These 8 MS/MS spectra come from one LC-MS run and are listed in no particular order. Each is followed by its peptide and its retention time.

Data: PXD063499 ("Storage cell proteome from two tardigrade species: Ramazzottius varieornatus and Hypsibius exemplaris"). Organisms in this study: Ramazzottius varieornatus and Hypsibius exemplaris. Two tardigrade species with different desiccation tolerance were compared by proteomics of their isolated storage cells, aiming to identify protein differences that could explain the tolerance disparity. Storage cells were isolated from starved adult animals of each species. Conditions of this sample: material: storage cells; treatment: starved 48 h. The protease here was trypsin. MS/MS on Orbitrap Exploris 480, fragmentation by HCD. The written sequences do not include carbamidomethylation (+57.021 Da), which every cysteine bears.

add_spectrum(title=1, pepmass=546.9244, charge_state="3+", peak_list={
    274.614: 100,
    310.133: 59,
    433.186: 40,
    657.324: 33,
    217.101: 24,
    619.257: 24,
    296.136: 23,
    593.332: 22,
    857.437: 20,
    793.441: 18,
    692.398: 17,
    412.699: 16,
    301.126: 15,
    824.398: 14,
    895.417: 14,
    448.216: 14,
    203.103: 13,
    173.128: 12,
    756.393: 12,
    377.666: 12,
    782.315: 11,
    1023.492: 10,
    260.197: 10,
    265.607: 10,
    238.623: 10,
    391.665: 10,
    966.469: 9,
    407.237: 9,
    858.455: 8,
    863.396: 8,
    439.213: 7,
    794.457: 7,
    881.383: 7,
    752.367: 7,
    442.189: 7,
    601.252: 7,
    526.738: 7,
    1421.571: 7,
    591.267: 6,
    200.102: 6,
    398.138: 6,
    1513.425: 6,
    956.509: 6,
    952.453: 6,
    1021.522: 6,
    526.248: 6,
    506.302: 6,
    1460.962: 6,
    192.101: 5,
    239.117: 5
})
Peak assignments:
m/z 217.101: b4++
m/z 239.117: b2
m/z 260.197: y2
m/z 265.607: b5-H2O++
m/z 274.614: b5++
m/z 296.136: b3
m/z 301.126: b6-H2O++
m/z 310.133: b6++
m/z 391.665: b7++
m/z 398.138: internal-SYM[Oxidation]
m/z 407.237: y3
m/z 442.189: b8++
m/z 591.267: a6
m/z 593.332: y5-CH4SO
m/z 601.252: b6-H2O
m/z 619.257: b6
m/z 657.324: y5
m/z 692.398: y6-CH4SO
m/z 756.393: y6
m/z 782.315: b7
m/z 793.441: y7-CH4SO
m/z 857.437: y7
m/z 956.509: y8-CH4SO
Proposed peptides:
  HTGHDAYTVSYM[Oxidation]LK 99%
tR = 42.8 min

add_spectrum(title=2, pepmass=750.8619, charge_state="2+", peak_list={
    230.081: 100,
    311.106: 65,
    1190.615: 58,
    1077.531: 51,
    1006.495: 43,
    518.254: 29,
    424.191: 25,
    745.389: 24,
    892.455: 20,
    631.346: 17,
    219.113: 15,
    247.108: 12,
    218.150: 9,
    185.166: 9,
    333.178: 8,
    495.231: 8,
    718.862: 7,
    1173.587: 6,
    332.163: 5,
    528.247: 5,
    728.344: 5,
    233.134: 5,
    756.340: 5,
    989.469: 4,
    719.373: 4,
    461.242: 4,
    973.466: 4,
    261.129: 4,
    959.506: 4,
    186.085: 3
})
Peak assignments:
m/z 218.150: y2
m/z 233.134: internal-M[Oxidation]L-CO
m/z 247.108: b2-CH4SO
m/z 261.129: internal-M[Oxidation]L
m/z 311.106: b2
m/z 332.163: internal-M[Oxidation]LA
m/z 333.178: y3
m/z 424.191: b3
m/z 461.242: y4
m/z 495.231: b4
m/z 518.254: y5
m/z 631.346: y6
m/z 718.862: precursor-CH4SO++
m/z 728.344: a6
m/z 745.389: y7
m/z 756.340: b6
m/z 892.455: y8
m/z 989.469: y9-NH3
m/z 1006.495: y9
m/z 1077.531: y10
m/z 1173.587: y11-NH3
m/z 1190.615: y11
Proposed peptides:
  YM[Oxidation]LANFNLGQDAK 99%
tR = 81.9 min

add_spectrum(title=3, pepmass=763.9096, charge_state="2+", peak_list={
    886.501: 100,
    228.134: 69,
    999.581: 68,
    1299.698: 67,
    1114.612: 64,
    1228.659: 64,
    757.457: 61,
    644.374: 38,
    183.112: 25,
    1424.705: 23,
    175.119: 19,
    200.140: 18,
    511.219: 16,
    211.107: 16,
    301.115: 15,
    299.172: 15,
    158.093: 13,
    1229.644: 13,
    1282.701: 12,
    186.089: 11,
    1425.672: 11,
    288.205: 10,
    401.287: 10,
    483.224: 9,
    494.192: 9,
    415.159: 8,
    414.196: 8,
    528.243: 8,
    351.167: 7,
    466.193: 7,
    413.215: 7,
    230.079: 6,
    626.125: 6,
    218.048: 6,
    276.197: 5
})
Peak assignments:
m/z 158.093: y1-NH3
m/z 175.119: y1
m/z 186.089: internal-NA
m/z 200.140: a2
m/z 211.107: b2-NH3
m/z 228.134: b2
m/z 230.079: internal-ND
m/z 288.205: y2
m/z 299.172: b3
m/z 301.115: internal-AND
m/z 401.287: y3
m/z 413.215: b4
m/z 414.196: internal-ANDL
m/z 415.159: internal-NAND
m/z 511.219: b5-NH3
m/z 528.243: b5
m/z 644.374: y5
m/z 757.457: y6
m/z 886.501: y7
m/z 999.581: y8
m/z 1114.612: y9
m/z 1228.659: y10
m/z 1299.698: y11
Proposed peptides:
  LNANDLEINELIR 99%
tR = 97.2 min

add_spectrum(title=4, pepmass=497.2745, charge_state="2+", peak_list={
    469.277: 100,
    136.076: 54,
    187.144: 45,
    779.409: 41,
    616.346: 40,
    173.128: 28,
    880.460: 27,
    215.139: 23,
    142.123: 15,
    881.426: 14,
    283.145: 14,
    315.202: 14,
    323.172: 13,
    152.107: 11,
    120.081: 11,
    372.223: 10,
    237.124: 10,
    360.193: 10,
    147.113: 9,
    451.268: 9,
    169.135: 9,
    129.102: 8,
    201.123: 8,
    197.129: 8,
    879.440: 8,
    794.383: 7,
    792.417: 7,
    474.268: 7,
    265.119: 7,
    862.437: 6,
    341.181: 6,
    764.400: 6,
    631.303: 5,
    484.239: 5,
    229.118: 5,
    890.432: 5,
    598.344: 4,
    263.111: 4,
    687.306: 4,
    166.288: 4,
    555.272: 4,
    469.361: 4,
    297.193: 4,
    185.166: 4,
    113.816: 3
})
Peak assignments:
m/z 120.081: immonium F
m/z 129.102: y1-H2O
m/z 136.076: immonium Y
m/z 147.113: y1
m/z 187.144: a2
m/z 197.129: b2-H2O
m/z 201.123: y2-NH3
m/z 215.139: b2
m/z 237.124: internal-TY-CO
m/z 265.119: internal-TY
m/z 297.193: y3-H2O
m/z 315.202: y3
m/z 323.172: internal-PGPA
m/z 360.193: b3-H2O
m/z 372.223: y4
m/z 469.277: y5
m/z 616.346: y6
m/z 779.409: y7
m/z 880.460: y8
Proposed peptides:
  LTYFPGPAK 99%
tR = 60.5 min

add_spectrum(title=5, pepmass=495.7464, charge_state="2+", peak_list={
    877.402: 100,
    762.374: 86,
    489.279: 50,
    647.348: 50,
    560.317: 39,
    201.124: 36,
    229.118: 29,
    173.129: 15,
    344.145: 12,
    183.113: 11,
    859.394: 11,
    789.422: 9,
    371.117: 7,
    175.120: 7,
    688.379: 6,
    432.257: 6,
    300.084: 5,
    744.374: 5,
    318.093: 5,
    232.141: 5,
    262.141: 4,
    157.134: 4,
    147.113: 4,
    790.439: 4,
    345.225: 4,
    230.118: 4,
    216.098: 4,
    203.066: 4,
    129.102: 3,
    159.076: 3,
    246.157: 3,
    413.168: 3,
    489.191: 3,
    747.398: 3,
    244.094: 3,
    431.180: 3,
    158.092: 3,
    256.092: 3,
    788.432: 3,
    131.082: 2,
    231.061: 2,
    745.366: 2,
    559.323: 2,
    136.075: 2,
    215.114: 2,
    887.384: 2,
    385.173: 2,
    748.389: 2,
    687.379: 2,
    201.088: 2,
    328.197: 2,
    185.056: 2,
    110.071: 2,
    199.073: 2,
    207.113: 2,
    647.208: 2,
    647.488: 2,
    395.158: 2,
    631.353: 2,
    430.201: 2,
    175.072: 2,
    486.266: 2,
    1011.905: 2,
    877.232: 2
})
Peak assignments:
m/z 131.082: internal-SA-CO
m/z 158.092: y1-NH3
m/z 159.076: internal-SA
m/z 175.072: internal-DS-CO
m/z 175.120: y1
m/z 185.056: internal-DS-H2O
m/z 201.124: a2
m/z 203.066: internal-DS
m/z 215.114: y2-NH3
m/z 216.098: internal-SAG
m/z 229.118: b2
m/z 231.061: internal-DD
m/z 232.141: y2
m/z 300.084: internal-DDS-H2O
m/z 318.093: internal-DDS
m/z 328.197: y3-NH3
m/z 344.145: b3
m/z 345.225: y3
m/z 413.168: b4-H2O
m/z 430.201: y9-H2O++
m/z 431.180: b4
m/z 432.257: y4
m/z 489.279: y5
m/z 560.317: y6
m/z 647.348: y7
m/z 762.374: y8
m/z 859.394: y9-H2O
m/z 877.402: y9
Proposed peptides:
  IDDSAGSIGR 99%
tR = 35.9 min

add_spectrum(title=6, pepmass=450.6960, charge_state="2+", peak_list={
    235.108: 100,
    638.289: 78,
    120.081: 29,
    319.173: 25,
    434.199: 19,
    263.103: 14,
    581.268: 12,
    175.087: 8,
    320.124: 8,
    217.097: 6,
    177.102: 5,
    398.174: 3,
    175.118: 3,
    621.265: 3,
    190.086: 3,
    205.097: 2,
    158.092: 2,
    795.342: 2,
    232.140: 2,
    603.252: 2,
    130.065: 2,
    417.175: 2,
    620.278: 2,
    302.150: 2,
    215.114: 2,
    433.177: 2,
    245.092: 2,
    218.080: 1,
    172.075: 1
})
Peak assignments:
m/z 120.081: immonium F
m/z 158.092: y1-NH3
m/z 175.118: y1
m/z 177.102: internal-FG-CO
m/z 205.097: internal-FG
m/z 215.114: y2-NH3
m/z 232.140: y2
m/z 235.108: a2
m/z 245.092: b2-H2O
m/z 263.103: b2
m/z 319.173: y3
m/z 320.124: b3
m/z 417.175: y4-NH3
m/z 434.199: y4
m/z 581.268: y5
m/z 620.278: y6-H2O
m/z 621.265: y6-NH3
m/z 638.289: y6
Proposed peptides:
  DFGFDSGR 99%
tR = 65.1 min

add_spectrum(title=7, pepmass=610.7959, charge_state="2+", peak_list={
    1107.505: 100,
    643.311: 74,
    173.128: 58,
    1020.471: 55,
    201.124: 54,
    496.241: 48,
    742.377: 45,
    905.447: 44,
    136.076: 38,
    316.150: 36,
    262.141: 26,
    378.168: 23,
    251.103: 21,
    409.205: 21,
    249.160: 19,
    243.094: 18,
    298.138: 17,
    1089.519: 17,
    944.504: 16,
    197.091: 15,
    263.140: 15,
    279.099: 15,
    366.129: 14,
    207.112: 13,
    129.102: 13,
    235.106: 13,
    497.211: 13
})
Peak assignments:
m/z 129.102: y1-H2O
m/z 136.076: immonium Y
m/z 173.128: a2
m/z 201.124: b2
m/z 207.112: internal-FS-CO
m/z 235.106: internal-FS
m/z 251.103: internal-DY-CO
m/z 262.141: y2
m/z 263.140: internal-YV
m/z 279.099: internal-DY
m/z 298.138: b3-H2O
m/z 316.150: b3
m/z 366.129: internal-SDY
m/z 378.168: internal-DYV
m/z 409.205: y3
m/z 496.241: y4
m/z 643.311: y5
m/z 742.377: y6
m/z 905.447: y7
m/z 1020.471: y8
m/z 1107.505: y9
Proposed peptides:
  LSDYVFSFDK 99%
tR = 90.3 min

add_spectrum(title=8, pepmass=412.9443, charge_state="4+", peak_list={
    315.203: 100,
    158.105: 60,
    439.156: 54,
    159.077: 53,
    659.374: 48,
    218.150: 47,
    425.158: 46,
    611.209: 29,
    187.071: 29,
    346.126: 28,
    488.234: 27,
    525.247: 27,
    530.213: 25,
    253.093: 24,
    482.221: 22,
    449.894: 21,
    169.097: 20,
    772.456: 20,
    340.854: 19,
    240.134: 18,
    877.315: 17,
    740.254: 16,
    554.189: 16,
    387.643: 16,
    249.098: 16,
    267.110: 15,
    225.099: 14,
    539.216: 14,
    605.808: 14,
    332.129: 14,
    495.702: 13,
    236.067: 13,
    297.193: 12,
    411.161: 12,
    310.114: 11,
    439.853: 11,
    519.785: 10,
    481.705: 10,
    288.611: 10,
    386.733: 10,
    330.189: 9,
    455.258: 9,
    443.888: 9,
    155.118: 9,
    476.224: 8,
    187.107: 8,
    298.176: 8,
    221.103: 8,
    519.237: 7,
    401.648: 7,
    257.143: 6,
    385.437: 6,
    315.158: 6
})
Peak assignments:
m/z 158.105: y3++
m/z 159.077: a2
m/z 169.097: internal-PA
m/z 187.071: b2
m/z 218.150: y2
m/z 225.099: internal-DH-CO
m/z 249.098: internal-EH-H2O
m/z 253.093: internal-DH
m/z 267.110: internal-EH
m/z 297.193: y3-H2O
m/z 298.176: y3-NH3
m/z 310.114: internal-DHG
m/z 315.203: y3
m/z 330.189: y6++
m/z 386.733: y7++
m/z 411.161: a4
m/z 439.156: b4
m/z 449.894: y12+++
m/z 455.258: y8++
m/z 488.234: y13+++
m/z 495.702: b9++
m/z 519.785: y9++
m/z 530.213: b10-H2O++
m/z 539.216: b10++
m/z 605.808: y11++
m/z 611.209: b6
m/z 659.374: y6
m/z 740.254: b7
m/z 772.456: y7
m/z 877.315: b8
Proposed peptides:
  GEDHGDEHLSEKPAK 99%
tR = 13.5 min